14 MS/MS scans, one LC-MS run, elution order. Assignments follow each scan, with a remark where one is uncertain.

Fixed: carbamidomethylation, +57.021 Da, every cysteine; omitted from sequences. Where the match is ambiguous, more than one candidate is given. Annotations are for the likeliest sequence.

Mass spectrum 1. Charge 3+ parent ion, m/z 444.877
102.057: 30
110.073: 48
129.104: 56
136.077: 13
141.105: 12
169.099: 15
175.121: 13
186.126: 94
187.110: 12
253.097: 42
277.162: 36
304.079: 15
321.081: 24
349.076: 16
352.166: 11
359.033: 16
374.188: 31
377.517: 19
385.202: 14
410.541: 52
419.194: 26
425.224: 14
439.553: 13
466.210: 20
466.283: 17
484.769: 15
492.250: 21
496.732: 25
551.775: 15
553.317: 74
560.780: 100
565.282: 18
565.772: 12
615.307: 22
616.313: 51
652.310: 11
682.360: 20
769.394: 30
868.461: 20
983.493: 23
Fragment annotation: -
Sequence: unassigned

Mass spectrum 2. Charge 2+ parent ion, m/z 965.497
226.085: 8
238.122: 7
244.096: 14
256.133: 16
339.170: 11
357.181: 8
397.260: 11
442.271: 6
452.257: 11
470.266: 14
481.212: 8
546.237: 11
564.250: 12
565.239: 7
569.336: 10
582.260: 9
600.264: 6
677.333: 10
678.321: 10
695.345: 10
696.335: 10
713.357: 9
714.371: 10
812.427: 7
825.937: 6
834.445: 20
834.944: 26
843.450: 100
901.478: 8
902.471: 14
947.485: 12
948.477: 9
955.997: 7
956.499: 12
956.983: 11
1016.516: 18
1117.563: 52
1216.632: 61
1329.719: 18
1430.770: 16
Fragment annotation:
y3 397.260
y8 902.471
y9 1016.516
y10 1117.563
y11 1216.632
y12 1329.719
y13 1430.770
y16++ 843.450
b2 244.096
b7 713.357
b8 812.427
y16-H2O++ 834.445
y16-NH3++ 834.944
b2-H2O 226.085
b5-H2O 481.212
b6-H2O 582.260
b7-H2O 695.345
b7-NH3 696.335
parent-H2O++ 955.997
int. PGT-H2O 238.122
int. PGT 256.133
int. PGTT 357.181
int. PGTTI 470.266
int. PGTTIV 569.336
parent-H2O++ M+1 956.499
Sequence: ENPGTTIVTNSTTSEHLK via the M+1 peak [99%]

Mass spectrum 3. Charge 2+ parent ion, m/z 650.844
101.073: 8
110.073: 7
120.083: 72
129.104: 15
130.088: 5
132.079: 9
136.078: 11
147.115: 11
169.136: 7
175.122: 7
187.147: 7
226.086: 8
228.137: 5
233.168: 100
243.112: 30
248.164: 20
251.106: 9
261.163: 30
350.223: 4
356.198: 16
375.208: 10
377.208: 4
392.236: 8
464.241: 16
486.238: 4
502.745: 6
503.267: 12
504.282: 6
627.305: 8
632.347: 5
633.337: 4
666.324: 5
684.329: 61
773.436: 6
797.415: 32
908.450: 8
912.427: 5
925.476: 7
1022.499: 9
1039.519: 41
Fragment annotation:
y1 147.115
y2 248.164
y3 377.208
y4 464.241
y5 627.305
y6 684.329
y7 797.415
y8 925.476
y9 1039.519
b2 261.163
b3 375.208
b4 503.267
y1-H2O 129.104
y1-NH3 130.088
y6-H2O 666.324
y8-NH3 908.450
y9-NH3 1022.499
b4-NH3 486.238
a2 233.168
int. IN 228.137
int. NQ 243.112
int. YS 251.106
int. INQ 356.198
immonium Q 101.073
immonium F 120.083
immonium Y 136.078
Sequence: FINQIGYSETK via the M+1 peak [99%]

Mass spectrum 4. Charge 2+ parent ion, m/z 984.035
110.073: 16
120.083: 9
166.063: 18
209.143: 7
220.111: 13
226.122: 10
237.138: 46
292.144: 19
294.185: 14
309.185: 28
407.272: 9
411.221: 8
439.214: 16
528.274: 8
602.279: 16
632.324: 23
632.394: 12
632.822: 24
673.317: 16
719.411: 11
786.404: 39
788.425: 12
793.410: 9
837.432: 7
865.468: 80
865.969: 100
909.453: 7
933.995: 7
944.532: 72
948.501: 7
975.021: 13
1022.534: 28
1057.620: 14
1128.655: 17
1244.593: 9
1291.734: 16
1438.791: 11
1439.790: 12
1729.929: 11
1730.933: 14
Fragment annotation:
y2 294.185
y3 407.272
y6 719.411
y8 944.532
y9 1057.620
y10 1128.655
y12 1438.791
y13++ 788.425
y15 1729.929
y15++ 865.468
y16++ 933.995
b2 237.138
b5 528.274
b8 909.453
b9 1022.534
a2 209.143
parent-NH3++ 975.021
int. PQ 226.122
int. HPG 292.144
int. PGHF 439.214
int. PGHFY 602.279
int. PGHFYA 673.317
immonium H 110.073
immonium F 120.083
y15++ M+1 865.969
y12 M+1 1439.790
y15 M+1 1730.933
Sequence: VHPGHFYALPQSPQLFK via the M+1 peak [99%]

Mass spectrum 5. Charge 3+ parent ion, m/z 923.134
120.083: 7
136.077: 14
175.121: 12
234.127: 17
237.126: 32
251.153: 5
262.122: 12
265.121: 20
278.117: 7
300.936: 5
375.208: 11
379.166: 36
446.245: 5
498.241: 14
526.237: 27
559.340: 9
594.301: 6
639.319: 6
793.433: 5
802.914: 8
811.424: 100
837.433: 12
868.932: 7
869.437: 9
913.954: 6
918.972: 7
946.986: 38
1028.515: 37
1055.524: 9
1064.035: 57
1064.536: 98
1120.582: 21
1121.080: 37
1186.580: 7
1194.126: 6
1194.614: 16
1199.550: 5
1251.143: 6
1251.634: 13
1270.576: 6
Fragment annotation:
y1 175.121
y4 559.340
y6 837.433
y13++ 811.424
y14++ 868.932
y16++ 946.986
y17++ 1028.515
y18++ 1064.035
y19++ 1120.582
y21++ 1251.143
b2 265.121
b3 379.166
b4 526.237
b5 639.319
y13-NH3++ 802.914
y18-NH3++ 1055.524
a2 237.126
a4 498.241
int. NF-CO 234.127
int. NF 262.122
int. YN 278.117
int. NFI 375.208
int. NFIA 446.245
immonium F 120.083
immonium Y 136.077
y14++ M+1 869.437
y18++ M+1 1064.536
y19++ M+1 1121.080
y21++ M+1 1251.634
Sequence: TYNFIAYGVDPTTEKIDYDEVRR via the M+2 peak [99%]

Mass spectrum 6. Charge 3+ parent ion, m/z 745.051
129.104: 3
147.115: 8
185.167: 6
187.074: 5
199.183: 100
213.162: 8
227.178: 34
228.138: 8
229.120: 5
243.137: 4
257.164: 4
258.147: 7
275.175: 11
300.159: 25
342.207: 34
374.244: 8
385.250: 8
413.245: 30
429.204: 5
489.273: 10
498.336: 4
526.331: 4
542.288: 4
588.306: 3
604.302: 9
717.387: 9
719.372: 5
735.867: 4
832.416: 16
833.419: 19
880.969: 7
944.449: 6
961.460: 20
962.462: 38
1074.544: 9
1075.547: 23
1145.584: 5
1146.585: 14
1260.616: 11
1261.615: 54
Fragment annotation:
y15++ 832.416
y16++ 880.969
b2 228.138
Sequence: INEDPLIILDGAHNEPAMNR via the M+1 peak [30%]

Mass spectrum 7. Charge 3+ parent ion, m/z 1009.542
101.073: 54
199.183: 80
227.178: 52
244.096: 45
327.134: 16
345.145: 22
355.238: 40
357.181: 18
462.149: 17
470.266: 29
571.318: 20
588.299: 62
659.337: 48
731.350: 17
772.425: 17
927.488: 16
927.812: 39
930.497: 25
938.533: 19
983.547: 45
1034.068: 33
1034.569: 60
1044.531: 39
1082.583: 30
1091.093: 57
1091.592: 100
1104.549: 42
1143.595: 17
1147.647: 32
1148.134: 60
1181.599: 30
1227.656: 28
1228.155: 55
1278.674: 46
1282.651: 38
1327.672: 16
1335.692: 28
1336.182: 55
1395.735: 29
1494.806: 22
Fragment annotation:
y5 588.299
y6 659.337
y7 772.425
y9 930.497
y10 1044.531
y11 1181.599
y12 1282.651
y13 1395.735
y14 1494.806
y19++ 983.547
y20++ 1034.068
y21++ 1091.093
y22++ 1147.647
y23++ 1227.656
y25++ 1335.692
b2 227.178
b3 355.238
b4 470.266
b5 571.318
b6 731.350
y21-NH3++ 1082.583
a2 199.183
int. QD 244.096
int. QDT-H2O 327.134
int. QDT 345.145
int. LQD 357.181
immonium Q 101.073
y20++ M+1 1034.569
y21++ M+1 1091.592
y23++ M+1 1228.155
y25++ M+1 1336.182
Sequence: LLQDTCLNTGTTVIVITHNSAIAPMANR via the M+2 peak [95%]

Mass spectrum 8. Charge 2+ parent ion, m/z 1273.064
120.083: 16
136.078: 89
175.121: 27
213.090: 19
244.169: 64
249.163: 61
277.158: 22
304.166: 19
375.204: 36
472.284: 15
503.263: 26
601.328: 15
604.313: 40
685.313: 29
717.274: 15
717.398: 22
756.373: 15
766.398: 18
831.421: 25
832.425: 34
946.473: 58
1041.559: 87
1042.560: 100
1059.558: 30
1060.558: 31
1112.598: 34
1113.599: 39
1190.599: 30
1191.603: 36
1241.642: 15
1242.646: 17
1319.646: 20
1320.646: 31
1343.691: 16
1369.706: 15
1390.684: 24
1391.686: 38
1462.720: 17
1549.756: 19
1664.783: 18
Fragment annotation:
y1 175.121
y2 304.166
y3 375.204
y4 503.263
y5 604.313
y6 717.398
y7 832.425
y8 946.473
y9 1059.558
y10 1190.599
y11 1319.646
y12 1390.684
b7 717.274
immonium Y 136.078
y9 M+1 1060.558
y10 M+1 1191.603
y11 M+1 1320.646
y12 M+1 1391.686
Sequence: AVDDSNDYDSAAEMINDLTQAER via the M+2 peak [98%]

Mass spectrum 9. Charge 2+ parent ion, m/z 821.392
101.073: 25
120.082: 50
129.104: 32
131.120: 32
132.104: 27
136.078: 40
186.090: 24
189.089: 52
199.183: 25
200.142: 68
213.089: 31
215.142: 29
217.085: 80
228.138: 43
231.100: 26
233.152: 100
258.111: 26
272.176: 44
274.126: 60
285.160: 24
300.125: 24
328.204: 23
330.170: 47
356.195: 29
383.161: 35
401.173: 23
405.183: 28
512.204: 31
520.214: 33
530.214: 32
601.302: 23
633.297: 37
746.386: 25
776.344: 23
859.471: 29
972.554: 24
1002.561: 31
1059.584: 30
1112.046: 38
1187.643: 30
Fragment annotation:
y1 132.104
y2 233.152
b2 231.100
b7 776.344
y2-H2O 215.142
y3-H2O 330.170
b2-H2O 213.089
b3-H2O 300.125
b4-H2O 401.173
b5-H2O 530.214
immonium F 120.082
Sequence: ETSTELDFEQIDTL via the M+1 peak [80%]

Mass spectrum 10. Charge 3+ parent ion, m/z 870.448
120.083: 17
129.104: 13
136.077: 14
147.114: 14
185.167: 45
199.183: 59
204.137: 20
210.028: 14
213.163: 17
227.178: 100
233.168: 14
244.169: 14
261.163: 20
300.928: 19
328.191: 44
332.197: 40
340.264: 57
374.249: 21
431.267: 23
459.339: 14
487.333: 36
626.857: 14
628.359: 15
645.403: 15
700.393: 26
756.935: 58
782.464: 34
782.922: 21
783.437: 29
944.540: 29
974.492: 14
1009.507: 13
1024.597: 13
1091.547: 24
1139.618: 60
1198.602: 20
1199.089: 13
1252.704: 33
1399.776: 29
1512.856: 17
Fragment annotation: -
Sequence: no peptide assigned

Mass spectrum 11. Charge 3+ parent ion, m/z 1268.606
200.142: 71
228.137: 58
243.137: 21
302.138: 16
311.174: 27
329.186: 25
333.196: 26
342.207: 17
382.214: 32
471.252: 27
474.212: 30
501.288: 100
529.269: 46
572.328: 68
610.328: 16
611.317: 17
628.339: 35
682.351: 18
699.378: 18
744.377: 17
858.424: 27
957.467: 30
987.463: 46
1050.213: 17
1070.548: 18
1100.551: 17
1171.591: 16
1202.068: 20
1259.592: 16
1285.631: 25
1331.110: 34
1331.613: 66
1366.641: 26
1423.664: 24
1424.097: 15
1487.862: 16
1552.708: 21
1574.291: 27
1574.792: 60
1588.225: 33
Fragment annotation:
y2 333.196
y4 501.288
y5 572.328
y7 744.377
y8 858.424
y9 987.463
y10 1100.551
y11 1171.591
y21++ 1202.068
y24++ 1331.613
y26++ 1423.664
y28++ 1552.708
y29++ 1588.225
b2 228.137
b3 329.186
b5 529.269
b6 628.339
b7 699.378
b9 957.467
b10 1070.548
b13 1285.631
b23++ 1259.592
b3-H2O 311.174
b4-H2O 382.214
b6-H2O 610.328
b6-NH3 611.317
b7-NH3 682.351
a2 200.142
int. EL 243.137
int. TAE 302.138
Sequence: NLTAEVAEELAGSN(deam)PDYHTEDLFNAIENGDAPAWK via the M+1 peak [80%]; or NLTAEVAEELAGSNPDYHTEDLFNAIENGDAPAWK via the M+2 peak [5%]

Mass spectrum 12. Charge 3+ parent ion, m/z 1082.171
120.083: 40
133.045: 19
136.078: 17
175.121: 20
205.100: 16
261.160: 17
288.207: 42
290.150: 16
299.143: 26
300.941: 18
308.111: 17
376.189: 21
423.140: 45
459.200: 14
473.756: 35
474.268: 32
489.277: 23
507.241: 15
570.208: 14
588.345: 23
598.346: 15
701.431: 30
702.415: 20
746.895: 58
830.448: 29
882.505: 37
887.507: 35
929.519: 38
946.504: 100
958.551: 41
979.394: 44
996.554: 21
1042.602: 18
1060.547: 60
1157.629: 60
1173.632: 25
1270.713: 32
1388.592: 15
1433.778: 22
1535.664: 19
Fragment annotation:
y6 702.415
y8 946.504
y8++ 473.756
y9 1060.547
y10 1173.632
b11 1388.592
b12 1535.664
b15++ 979.394
y8-CH4SO 882.505
y9-CH4SO 996.554
int. FDL 376.189
int. CDF 423.140
int. PM(ox)VD 459.200
int. FDLL 489.277
int. FCFD 570.208
immonium F 120.083
immonium C(cam) 133.045
Sequence: IACDFCQEHNLFCFDLLNPM(ox)VDEIVK via the M+1 peak [90%]

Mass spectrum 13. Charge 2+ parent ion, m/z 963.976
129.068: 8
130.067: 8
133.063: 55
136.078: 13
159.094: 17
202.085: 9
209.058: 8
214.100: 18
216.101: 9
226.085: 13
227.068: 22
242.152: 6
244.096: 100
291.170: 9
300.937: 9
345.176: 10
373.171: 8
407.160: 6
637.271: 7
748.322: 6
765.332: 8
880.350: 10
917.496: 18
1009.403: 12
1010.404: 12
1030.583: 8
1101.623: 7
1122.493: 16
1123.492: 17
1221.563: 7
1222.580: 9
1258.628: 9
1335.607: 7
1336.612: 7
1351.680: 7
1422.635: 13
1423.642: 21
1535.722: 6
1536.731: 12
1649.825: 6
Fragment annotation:
y8 917.496
y9 1030.583
y10 1101.623
immonium W 159.094
Sequence: TSEGGFDMAIGAVTDLWR via the M+1 peak [60%]

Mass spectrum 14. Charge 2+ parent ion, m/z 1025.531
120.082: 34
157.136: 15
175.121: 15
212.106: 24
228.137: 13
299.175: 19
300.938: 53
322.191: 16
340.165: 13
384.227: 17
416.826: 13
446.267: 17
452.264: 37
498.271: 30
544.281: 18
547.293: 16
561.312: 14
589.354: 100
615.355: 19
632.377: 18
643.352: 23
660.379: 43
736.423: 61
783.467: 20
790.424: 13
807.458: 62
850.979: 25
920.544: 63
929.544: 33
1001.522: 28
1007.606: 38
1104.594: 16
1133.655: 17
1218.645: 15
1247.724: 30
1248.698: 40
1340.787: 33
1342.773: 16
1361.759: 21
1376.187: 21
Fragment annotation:
y1 175.121
y2 322.191
y5 589.354
y6 736.423
y7 807.458
y8 920.544
y10 1133.655
y11 1248.698
y12 1361.759
y15++ 850.979
y7-NH3 790.424
int. PNQ 340.165
immonium F 120.082
Sequence: SDFPNQIN(deam)NVLAFPGIFR [98%]

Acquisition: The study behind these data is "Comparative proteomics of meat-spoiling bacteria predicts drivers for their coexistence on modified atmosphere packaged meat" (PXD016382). Enzymatic digestion was performed using trypsin. Mass spectrometer: Q Exactive HF-X. Fragmentation method: HCD.